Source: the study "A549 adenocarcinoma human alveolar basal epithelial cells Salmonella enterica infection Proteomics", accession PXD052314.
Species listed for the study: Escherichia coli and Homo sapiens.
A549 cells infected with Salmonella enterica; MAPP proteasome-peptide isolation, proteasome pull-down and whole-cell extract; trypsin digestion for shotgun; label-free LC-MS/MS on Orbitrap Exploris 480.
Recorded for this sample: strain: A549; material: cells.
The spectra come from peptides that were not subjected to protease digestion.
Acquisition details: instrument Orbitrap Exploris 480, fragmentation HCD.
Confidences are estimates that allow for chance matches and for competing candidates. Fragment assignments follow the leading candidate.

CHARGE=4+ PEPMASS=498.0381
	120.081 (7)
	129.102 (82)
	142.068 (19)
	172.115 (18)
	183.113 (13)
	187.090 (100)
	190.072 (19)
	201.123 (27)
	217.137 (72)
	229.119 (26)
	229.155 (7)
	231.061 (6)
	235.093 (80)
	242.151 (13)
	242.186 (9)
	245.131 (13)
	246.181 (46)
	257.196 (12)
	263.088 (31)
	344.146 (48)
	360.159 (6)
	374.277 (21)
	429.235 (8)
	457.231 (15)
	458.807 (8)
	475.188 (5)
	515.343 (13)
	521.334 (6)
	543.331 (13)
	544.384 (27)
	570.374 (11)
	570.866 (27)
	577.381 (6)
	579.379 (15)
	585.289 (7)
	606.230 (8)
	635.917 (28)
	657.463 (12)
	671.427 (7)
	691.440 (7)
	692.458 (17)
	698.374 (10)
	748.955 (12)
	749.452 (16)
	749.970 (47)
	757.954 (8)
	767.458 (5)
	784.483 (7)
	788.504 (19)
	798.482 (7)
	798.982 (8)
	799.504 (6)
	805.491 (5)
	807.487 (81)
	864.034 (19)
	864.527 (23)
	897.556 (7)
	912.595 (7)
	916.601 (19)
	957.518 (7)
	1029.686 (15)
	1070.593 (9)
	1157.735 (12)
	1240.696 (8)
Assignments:
ion	m/z
y14 2+	807.487
a2	235.093
ML-CO internal	217.137
LDD internal	344.146
y13 2+	749.970
y2	246.181
b2	263.088
y11 2+	635.917
y5	544.384
y10-NH3 2+	570.866
LD-CO internal	201.123
LD internal	229.119
y3	374.277
y15 2+	864.034
y7	788.504
y8	916.601
y12 2+	692.458
LDDL internal	457.231
y10 2+	579.379
y9	1029.686
LQ internal	242.151
ML internal	245.131
y9 2+	515.343
KK internal	257.196
y6	657.463
y10	1157.735
LK internal	242.186
b5	606.230
y14-NH3 2+	798.982
y8 2+	458.807
y14-H2O 2+	798.482
y2-NH3	229.155
DD internal	231.061
MLD internal	360.159
MLDD internal	475.188
Peptide matches:
- MMLDDLLQLKMIGIKKV	99%
Chemical formula: C89H161N21O23S3
Calculated mass: 1988.1236 Da
Explained intensity: 64%
Bonds covered: 13 of 16
Protein: T-complex protein 1 subunit eta (CCT7, Q99832)
Location: 184-200
Protein's organism: Homo sapiens
Precursor neutral mass: 1988.123 Da
Stretches of unproven order: G13-I14, K16-V17